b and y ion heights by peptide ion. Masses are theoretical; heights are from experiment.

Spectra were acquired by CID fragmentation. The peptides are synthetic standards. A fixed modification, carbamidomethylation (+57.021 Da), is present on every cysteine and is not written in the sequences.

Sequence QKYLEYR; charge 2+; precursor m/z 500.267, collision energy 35
[
743.37,100 [y5]
580.31,34 [y4]
662.35,23 [b5]
420.22,7 [b3]
436.24,5 [y6++]
175.12,4 [y1]
267.16,2 [b4++]
257.16,2 [b2]
825.41,2 [b6]
533.31,1 [b4]
413.21,1 [b6++]
871.47,1 [y6]
331.68,1 [b5++]
290.66,1 [y4++]
]

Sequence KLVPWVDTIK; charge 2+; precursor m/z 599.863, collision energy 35
[
858.47,100 [y7]
957.54,25 [y8]
341.25,22 [b3]
1070.62,21 [y9]
838.48,11 [b7]
361.24,9 [y3]
429.74,6 [y7++]
1052.61,6 [b9]
479.27,5 [y8++]
242.19,3 [b2]
761.42,3 [y6]
476.27,3 [y4]
939.53,3 [b8]
723.46,2 [b6]
575.34,2 [y5]
362.23,1 [b6++]
624.39,1 [b5]
260.20,1 [y2]
470.27,1 [b8++]
438.31,1 [b4]
381.21,1 [y6++]
288.17,1 [y5++]
]

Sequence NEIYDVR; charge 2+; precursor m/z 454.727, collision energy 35
[
665.36,100 [y5]
552.28,96 [y4]
357.18,57 [b3]
244.09,48 [b2]
389.21,11 [y3]
274.19,8 [y2]
520.24,4 [b4]
175.12,4 [y1]
635.27,4 [b5]
333.18,3 [y5++]
734.34,2 [b6]
397.71,2 [y6++]
794.40,1 [y6]
276.64,1 [y4++]
]

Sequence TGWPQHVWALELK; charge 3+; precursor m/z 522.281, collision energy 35
[
610.84,100 [y10++]
703.88,21 [y11++]
345.16,14 [b3]
159.08,7 [b2]
732.39,6 [y12++]
653.32,5 [b11++]
260.20,3 [y2]
759.44,2 [y6]
498.29,2 [y8++]
573.36,1 [y5]
403.70,1 [b7++]
496.74,1 [b8++]
429.76,1 [y7++]
995.57,1 [y8]
502.32,1 [y4]
562.32,1 [y9++]
858.51,1 [y7]
707.33,1 [b6]
588.80,1 [b10++]
354.17,1 [b6++]
532.26,1 [b9++]
806.39,1 [b7]
709.86,1 [b12++]
442.21,1 [b4]
380.22,1 [y6++]
992.47,1 [b8]
570.27,1 [b5]
1063.51,1 [b9]
1220.68,1 [y10]
147.11,1 [y1]
1123.63,1 [y9]
195.12,1 [y3++]
1176.59,1 [b10]
1305.64,1 [b11]
251.67,1 [y4++]
]

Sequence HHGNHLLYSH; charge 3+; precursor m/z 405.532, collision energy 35
[
519.26,100 [y4]
348.67,78 [b6++]
292.13,64 [b5++]
539.26,47 [y9++]
470.74,45 [y8++]
583.25,41 [b5]
156.08,27 [y1]
275.13,26 [b2]
530.26,23 [b9++]
632.34,23 [y5]
316.67,14 [y5++]
243.11,14 [y2]
385.20,10 [y6++]
486.74,8 [b8++]
446.19,6 [b4]
138.07,3 [b2++]
696.33,2 [b6]
223.60,1 [b4++]
406.17,1 [y3]
809.42,1 [b7]
332.15,1 [b3]
769.40,1 [y6]
883.44,1 [y7]
442.22,1 [y7++]
166.58,1 [b3++]
940.46,1 [y8]
405.21,1 [b7++]
122.06,1 [y2++]
]

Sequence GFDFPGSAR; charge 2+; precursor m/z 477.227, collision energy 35
[
487.26,100 [y5]
467.19,62 [b4]
749.36,43 [y7]
320.12,25 [b3]
634.33,24 [y6]
205.10,12 [b2]
390.21,10 [y4]
564.25,6 [b5]
448.72,5 [y8++]
896.43,3 [y8]
317.67,3 [y6++]
244.13,3 [y5++]
175.12,3 [y1]
246.16,3 [y2]
375.18,2 [y7++]
708.30,2 [b7]
779.34,2 [b8]
621.27,2 [b6]
333.19,2 [y3]
195.61,1 [y4++]
]

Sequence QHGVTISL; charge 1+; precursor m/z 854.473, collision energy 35
[
636.35,100 [b6]
723.38,57 [b7]
589.36,16 [y6]
422.21,7 [b4]
523.26,5 [b5]
726.41,4 [y7]
433.27,4 [y4]
266.12,3 [b2]
532.33,2 [y5]
332.22,1 [y3]
323.15,1 [b3]
]

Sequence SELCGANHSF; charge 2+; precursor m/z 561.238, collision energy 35
[
478.70,100 [b9++]
453.20,48 [y8++]
792.31,48 [y7]
632.28,44 [y6]
905.39,34 [y8]
956.39,26 [b9]
217.08,26 [b2]
490.20,22 [b4]
547.22,18 [b5]
504.22,18 [y4]
330.17,17 [b3]
517.72,14 [y9++]
166.09,11 [y1]
869.36,10 [b8]
253.12,9 [y2]
390.18,7 [y3]
575.26,7 [y5]
618.26,6 [b6]
435.18,6 [b8++]
288.13,4 [y5++]
732.30,3 [b7]
316.64,3 [y6++]
]

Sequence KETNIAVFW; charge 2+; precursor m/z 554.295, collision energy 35
[
756.43,100 [b7]
352.17,94 [y2]
903.49,47 [b8]
205.10,21 [y1]
586.32,21 [b5]
522.27,20 [y4]
657.36,10 [b6]
451.23,6 [y3]
452.25,5 [b8++]
473.24,2 [b4]
635.36,2 [y5]
378.72,2 [b7++]
749.40,1 [y6]
359.19,1 [b3]
850.45,1 [y7]
329.18,1 [b6++]
258.14,1 [b2]
237.12,1 [b4++]
979.49,1 [y8]
]

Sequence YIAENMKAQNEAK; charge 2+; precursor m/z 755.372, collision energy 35
[
617.30,100 [y11++]
660.33,56 [y6]
1033.51,40 [y9]
1233.59,37 [y11]
788.43,30 [y7]
919.47,22 [y8]
1292.59,21 [b11]
581.78,16 [y10++]
673.84,14 [y12++]
1162.55,13 [y10]
1049.51,13 [b9]
461.23,12 [b8++]
461.24,12 [y4]
277.15,12 [b2]
1363.63,11 [b12]
921.45,10 [b8]
1163.55,10 [b10]
589.29,9 [y5]
517.26,9 [y9++]
591.28,7 [b5]
348.19,6 [b3]
850.41,6 [b7]
682.32,5 [b12++]
477.23,4 [b4]
1346.67,3 [y12]
218.15,3 [y2]
347.19,3 [y3]
394.72,1 [y7++]
525.26,1 [b9++]
460.24,1 [y8++]
]

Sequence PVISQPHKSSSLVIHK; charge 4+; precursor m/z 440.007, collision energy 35
[
520.97,100 [y14+++]
397.24,30 [b4]
397.26,30 [y3]
553.99,28 [y15+++]
537.64,27 [b15+++]
631.35,25 [b12++]
496.32,24 [y4]
421.23,20 [b12+++]
379.22,19 [y10+++]
616.86,18 [y11++]
197.13,14 [b2]
454.26,12 [b13+++]
454.26,12 [y12+++]
724.40,10 [y13++]
680.88,10 [b13++]
680.89,10 [y12++]
622.36,9 [b6]
248.67,8 [y4++]
737.42,7 [b14++]
483.27,7 [y13+++]
574.81,6 [b11++]
568.33,6 [y10++]
380.21,6 [b7++]
531.29,6 [b10++]
499.80,4 [y9++]
525.30,4 [b5]
383.54,4 [b11+++]
609.41,4 [y5]
310.21,3 [b3]
284.17,3 [y2]
411.58,3 [y11+++]
348.72,2 [y6++]
305.21,2 [y5++]
491.95,2 [b14+++]
199.13,2 [y3++]
296.51,2 [b8+++]
147.11,2 [y1]
696.44,1 [y6]
354.53,1 [b10+++]
870.50,1 [y8]
444.26,1 [b8++]
998.60,1 [y9]
759.41,1 [b7]
166.11,1 [y4+++]
333.54,1 [y9+++]
261.83,1 [y7+++]
783.47,1 [y7]
1061.57,1 [b10]
887.51,1 [b8]
325.52,1 [b9+++]
830.48,1 [y15++]
]

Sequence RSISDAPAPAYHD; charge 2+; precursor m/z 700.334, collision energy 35
[
1129.56,100 [b11]
798.41,84 [b8]
559.28,77 [b5]
633.81,74 [b12++]
602.26,60 [y5]
841.38,55 [y8]
966.50,40 [b10]
770.35,27 [y7]
271.10,24 [y2]
630.32,20 [b6]
434.17,13 [y3]
483.75,10 [b10++]
673.29,8 [y6]
448.24,6 [b9++]
565.29,4 [b11++]
522.23,3 [y10++]
505.20,3 [y4]
727.37,3 [b7]
895.46,3 [b9]
444.26,2 [b4]
1243.56,2 [y12]
1043.44,2 [y10]
357.22,2 [b3]
956.41,1 [y9]
364.19,1 [b7++]
1156.53,1 [y11]
578.77,1 [y11++]
337.15,1 [y6++]
421.20,1 [y8++]
244.14,1 [b2]
]

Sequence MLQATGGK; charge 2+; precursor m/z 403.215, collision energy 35
[
561.30,100 [y6]
217.12,64 [y5++]
433.24,21 [y5]
245.13,19 [b2]
674.38,17 [y7]
373.19,9 [b3]
545.28,7 [b5]
362.20,6 [y4]
281.15,3 [y6++]
261.16,3 [y3]
337.70,3 [y7++]
444.23,3 [b4]
659.32,2 [b7]
147.11,1 [y1]
204.13,1 [y2]
602.30,1 [b6]
181.61,1 [y4++]
]

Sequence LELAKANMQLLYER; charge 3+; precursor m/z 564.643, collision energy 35
[
725.40,100 [y12++]
580.31,21 [y4]
467.22,16 [y3]
668.86,15 [y11++]
243.13,15 [b2]
500.27,14 [b9++]
693.39,13 [y5]
556.81,10 [b10++]
789.92,9 [y13++]
613.35,4 [b11++]
555.35,4 [b5]
633.34,3 [y10++]
871.47,3 [b8]
356.22,3 [b3]
999.53,2 [b9]
427.26,2 [b4]
304.16,2 [y2]
821.45,2 [y6]
347.20,2 [y5++]
740.43,2 [b7]
436.24,1 [b8++]
411.23,1 [y6++]
1112.61,1 [b10]
290.66,1 [y4++]
476.75,1 [y7++]
759.41,1 [b13++]
626.39,1 [b6]
175.12,1 [y1]
569.29,1 [y9++]
370.72,1 [b7++]
952.49,1 [y7]
1137.57,1 [y9]
1066.54,1 [y8]
234.12,1 [y3++]
1388.76,1 [b12]
1225.70,1 [b11]
]